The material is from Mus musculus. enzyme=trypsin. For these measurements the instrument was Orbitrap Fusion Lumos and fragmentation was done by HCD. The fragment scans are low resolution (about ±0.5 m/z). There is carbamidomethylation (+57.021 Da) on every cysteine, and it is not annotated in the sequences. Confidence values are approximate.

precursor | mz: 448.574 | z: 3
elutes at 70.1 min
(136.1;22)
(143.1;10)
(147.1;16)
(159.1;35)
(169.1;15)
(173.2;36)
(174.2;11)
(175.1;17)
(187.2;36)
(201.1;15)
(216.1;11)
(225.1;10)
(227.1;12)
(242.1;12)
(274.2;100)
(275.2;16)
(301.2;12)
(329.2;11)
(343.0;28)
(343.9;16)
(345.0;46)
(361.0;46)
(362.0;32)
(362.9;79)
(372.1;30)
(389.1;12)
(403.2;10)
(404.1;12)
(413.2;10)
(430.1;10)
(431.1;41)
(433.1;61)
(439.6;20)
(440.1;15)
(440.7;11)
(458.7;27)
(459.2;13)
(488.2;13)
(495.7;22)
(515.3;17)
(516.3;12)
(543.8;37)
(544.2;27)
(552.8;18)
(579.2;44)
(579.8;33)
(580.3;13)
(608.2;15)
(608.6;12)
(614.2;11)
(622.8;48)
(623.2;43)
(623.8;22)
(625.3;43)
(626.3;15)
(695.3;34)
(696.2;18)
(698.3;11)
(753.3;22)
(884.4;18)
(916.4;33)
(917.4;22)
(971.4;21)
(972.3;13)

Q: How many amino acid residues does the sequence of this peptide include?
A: 12 residues.

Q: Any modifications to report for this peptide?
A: Negative.

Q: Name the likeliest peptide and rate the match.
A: VSAGIYQHVDVR, 99%

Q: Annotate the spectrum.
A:
  136.1 immonium Y
  159.1 a2
  169.1 b2-H2O
  175.1 y1
  187.2 b2
  274.2 y2
  362.9 y9+++
  389.1 y3
  458.7 y7++
  488.2 y4
  515.3 y8++
  543.8 y9++
  579.2 y10++
  622.8 y11++
  625.3 y5
  626.3 y5 M+1
  753.3 y6
  916.4 y7
  917.4 y7 M+1

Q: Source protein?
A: Transcription elongation factor SPT6 (Supt6h, Q62383), residues 1373 to 1384; it is shared, with other genes numbering 1.

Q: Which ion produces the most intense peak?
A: At m/z 274.2 the ion is y2, which denotes the last 2 residues (VR), charge 1+.

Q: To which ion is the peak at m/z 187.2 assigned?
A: m/z 187.2 = b2; the first 2 residues (VS), charge 1+.

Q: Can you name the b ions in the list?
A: b2.